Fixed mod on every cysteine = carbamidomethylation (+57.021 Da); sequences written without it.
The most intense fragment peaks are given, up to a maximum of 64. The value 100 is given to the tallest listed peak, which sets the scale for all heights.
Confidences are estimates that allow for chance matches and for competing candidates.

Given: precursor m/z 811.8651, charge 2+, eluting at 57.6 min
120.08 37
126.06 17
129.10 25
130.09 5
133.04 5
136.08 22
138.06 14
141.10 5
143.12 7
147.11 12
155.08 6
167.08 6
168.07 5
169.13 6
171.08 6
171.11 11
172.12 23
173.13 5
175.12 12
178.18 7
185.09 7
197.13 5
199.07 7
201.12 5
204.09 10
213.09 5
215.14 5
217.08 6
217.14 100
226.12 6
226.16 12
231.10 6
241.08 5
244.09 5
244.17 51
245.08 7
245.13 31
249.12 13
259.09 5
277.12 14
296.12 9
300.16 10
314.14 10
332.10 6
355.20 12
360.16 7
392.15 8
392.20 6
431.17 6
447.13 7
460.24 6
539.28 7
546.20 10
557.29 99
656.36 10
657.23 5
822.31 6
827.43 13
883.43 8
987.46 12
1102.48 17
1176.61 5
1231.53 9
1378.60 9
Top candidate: MIFEDCGNVPSEPK, 0.99
PTMs: only the fixed ones
Theoretical neutral mass: 1621.7116 Da
Matched intensity: 71%
Cleavages seen: 10 of 13
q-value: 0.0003
Source protein: Sodium/potassium-transporting ATPase subunit beta-1 (Atp1b1, P14094)
Species: Mus musculus
Observed mass: 1621.716 Da
Peptide ends: one end was not made by the enzyme
Marked peaks:
120.08 37 Imm-F
126.06 17 unknown
129.10 25 y1-H2O
130.09 5 y1-NH3
133.04 5 Imm-C(cam)
136.08 22 unknown
138.06 14 unknown
141.10 5 unknown
143.12 7 unknown
147.11 12 y1
155.08 6 unknown
167.08 6 int. PS-H2O
168.07 5 unknown
169.13 6 int. VP-CO
171.08 6 unknown
171.11 11 unknown
172.12 23 unknown
173.13 5 unknown
175.12 12 unknown
178.18 7 unknown
185.09 7 int. PS
197.13 5 int. VP
199.07 7 int. SE-H2O
201.12 5 unknown
204.09 10 unknown
213.09 5 unknown
215.14 5 unknown
217.08 6 int. SE
217.14 100 a2
226.12 6 unknown
226.16 12 y2-H2O
231.10 6 unknown
241.08 5 unknown
244.09 5 unknown
244.17 51 y2
245.08 7 int. ED
245.13 31 b2
249.12 13 int. FE-CO
259.09 5 unknown
277.12 14 int. FE
296.12 9 int. PSE-H2O
300.16 10 unknown
314.14 10 int. PSE
332.10 6 int. CGN
355.20 12 y3-H2O
360.16 7 unknown
392.15 8 int. FED
392.20 6 b3
431.17 6 int. CGNV
447.13 7 int. DCGN
460.24 6 y4
539.28 7 y5-H2O
546.20 10 unknown
557.29 99 y5
656.36 10 y6
657.23 5 unknown
822.31 6 unknown
827.43 13 y8
883.43 8 unknown
987.46 12 y9
1102.48 17 y10
1176.61 5 unknown
1231.53 9 y11
1378.60 9 y12

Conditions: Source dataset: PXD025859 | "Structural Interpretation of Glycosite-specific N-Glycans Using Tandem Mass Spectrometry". Conditions of this sample: organism: Mus musculus; material: brain; treatment: sialidase. Digested with trypsin. Acquisition details: instrument Orbitrap Fusion Lumos, fragmentation HCD.